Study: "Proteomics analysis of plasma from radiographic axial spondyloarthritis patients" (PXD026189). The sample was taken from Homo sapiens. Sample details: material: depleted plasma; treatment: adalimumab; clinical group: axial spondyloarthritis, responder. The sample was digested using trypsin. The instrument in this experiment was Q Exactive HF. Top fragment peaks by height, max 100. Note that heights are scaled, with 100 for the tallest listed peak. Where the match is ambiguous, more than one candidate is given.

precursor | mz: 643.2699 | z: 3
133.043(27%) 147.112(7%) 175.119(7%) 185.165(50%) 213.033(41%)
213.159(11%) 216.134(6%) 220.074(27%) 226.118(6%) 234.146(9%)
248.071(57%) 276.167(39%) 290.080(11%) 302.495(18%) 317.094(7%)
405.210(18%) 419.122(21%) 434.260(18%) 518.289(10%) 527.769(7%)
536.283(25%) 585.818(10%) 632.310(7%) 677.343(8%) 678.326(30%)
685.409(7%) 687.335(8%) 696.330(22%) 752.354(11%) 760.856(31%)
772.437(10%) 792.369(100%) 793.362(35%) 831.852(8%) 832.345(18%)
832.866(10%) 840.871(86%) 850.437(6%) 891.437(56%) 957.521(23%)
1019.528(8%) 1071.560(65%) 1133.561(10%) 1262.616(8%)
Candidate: SC(cam)C(cam)EEQ(deam)NKVNC(cam)LQ(deam)TR
How sure: leaning, 70%
Other possibilities: SC(cam)C(cam)EEQN(deam)KVNC(cam)LQ(deam)TR [doubtful, 25%]
Protein match: Afamin (AFM, P43652)
Location: 191-205
Species: Homo sapiens
Ion assignments (first sequence): 133.043 is imm(C(cam)); 175.119 is y_1; 220.074 is a_2; 248.071 is b_2; 276.167 is y_2; 290.080 is C(cam)E internal; 405.210 is y_3; 419.122 is C(cam)EE internal; 518.289 is y_4; 678.326 is y_5; 687.335 is y_11-H2O^2; 696.330 is y_11^2; 760.856 is y_12^2; 792.369 is y_6; 840.871 is y_13^2; 891.437 is y_7; 1019.528 is y_8; 1262.616 is y_10